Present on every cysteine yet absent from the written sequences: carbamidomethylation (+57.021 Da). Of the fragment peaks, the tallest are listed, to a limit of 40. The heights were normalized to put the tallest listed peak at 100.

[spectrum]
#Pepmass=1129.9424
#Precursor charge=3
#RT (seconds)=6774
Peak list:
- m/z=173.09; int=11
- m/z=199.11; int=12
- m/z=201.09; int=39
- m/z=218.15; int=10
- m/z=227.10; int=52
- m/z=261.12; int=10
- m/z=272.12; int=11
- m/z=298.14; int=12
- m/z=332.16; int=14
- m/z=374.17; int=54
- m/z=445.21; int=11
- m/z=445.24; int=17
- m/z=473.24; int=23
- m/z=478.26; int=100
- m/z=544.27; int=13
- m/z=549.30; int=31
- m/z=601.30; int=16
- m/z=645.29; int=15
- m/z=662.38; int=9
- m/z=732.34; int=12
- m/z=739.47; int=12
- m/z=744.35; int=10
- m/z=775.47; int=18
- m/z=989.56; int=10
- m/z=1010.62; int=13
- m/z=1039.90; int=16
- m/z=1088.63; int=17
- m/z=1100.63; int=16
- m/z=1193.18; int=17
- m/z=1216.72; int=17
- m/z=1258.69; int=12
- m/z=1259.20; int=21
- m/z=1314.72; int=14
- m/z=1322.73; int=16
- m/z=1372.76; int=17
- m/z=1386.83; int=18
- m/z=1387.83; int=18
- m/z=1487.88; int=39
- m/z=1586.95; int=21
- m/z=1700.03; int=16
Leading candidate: AEAPEFVQMSVEQEILVTGIKVVDLLAPYAK - 99%
Modified residues: none; Formula: C155H251N35O47S; Bonds covered: 18 of 30; Source protein: ATP synthase subunit beta, mitochondrial (ATPsynbeta, Q05825); Protein positions: 145-175; Neutral mass: 3386.805 Da; Termini: one end was not made by the enzyme
Matched peaks:
173.09  a2
199.11  int PE-CO
201.09  b2
218.15  y2
227.10  int PE
261.12  int PY
272.12  b3
298.14  int EAP
332.16  int APY
374.17  int PEF
445.21  int APEF
445.24  int LAPY
473.24  int PEFV
478.26  y4
549.30  y5
601.30  int PEFVQ
645.29  b6
662.38  y6
732.34  int PEFVQM
744.35  b7
775.47  y7
989.56  y9
1088.63  y10
1193.18  y22++
1216.72  y11
1258.69  y23++
1259.20  y23++ isotope
1322.73  y24++
1386.83  y13
1387.83  y13 isotope
1487.88  y14
1586.95  y15
1700.03  y16

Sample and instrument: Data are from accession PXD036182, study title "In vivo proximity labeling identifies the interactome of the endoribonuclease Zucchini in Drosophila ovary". Sample origin: Drosophila melanogaster. Recorded for this sample: material: ovary; genotype: transgenic Zucchini-TurboID; treatment: bait: Zucchini-TurboID; extract: streptavidin-enriched biotinylated peptides. Digestion: trypsin. Instrument and fragmentation method: Orbitrap Eclipse, HCD.